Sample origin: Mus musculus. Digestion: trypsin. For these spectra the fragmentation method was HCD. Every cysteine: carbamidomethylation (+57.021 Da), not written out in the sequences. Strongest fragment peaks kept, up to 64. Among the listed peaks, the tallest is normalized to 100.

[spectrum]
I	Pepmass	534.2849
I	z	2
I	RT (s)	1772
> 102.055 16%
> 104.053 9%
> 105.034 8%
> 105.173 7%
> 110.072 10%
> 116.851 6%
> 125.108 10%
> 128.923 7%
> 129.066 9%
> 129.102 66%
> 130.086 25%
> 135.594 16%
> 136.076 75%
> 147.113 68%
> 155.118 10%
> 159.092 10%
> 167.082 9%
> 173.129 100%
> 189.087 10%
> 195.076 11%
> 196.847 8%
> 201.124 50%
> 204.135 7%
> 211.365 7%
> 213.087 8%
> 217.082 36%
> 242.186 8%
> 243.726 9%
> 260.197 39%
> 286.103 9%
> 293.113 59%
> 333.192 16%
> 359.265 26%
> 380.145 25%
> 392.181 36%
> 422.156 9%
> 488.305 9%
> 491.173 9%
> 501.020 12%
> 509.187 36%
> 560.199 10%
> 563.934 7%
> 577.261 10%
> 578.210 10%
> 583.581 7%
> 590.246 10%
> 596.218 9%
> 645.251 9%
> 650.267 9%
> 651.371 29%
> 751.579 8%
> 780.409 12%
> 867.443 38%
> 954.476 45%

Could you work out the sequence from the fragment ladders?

Given a precursor m/z of 534.2849 and a charge of 2+, the neutral mass equals 1066.555 Da.

For the y series, read from the C-terminus and start from water plus a proton (19.018):
y1 147.113: +128.095 = K
y2 260.197: +113.084 = L/I
y3 359.265: +99.068 = V
y4 488.305: +129.040 = E
y5 651.371: +163.066 = Y
y6 780.409: +129.038 = E
y7 867.443: +87.034 = S
y8 954.476: +87.033 = S
Going from the last y ion to the whole peptide (MH+): 113.09 = L/I

The match is LSSEYEVIK (calculated mass 1066.555 Da). The masses do not tell L from I, so that choice is not read from the ladders.

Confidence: high, 99%
Annotation: a2 at 173.129; Imm-Y at 136.076; y1 at 147.113; y1-H2O at 129.102; int(EY) at 293.113; b2 at 201.124; y8 at 954.476; y2 at 260.197; y7 at 867.443; int(SEYE) at 509.187; int(SE) at 217.082; int(YEV) at 392.181; y5 at 651.371; y3 at 359.265; y1-NH3 at 130.086; int(SEY) at 380.145; Imm-E at 102.055; y6 at 780.409; int(SE-CO) at 189.087; int(EYE) at 422.156; y4 at 488.305; y2-H2O at 242.186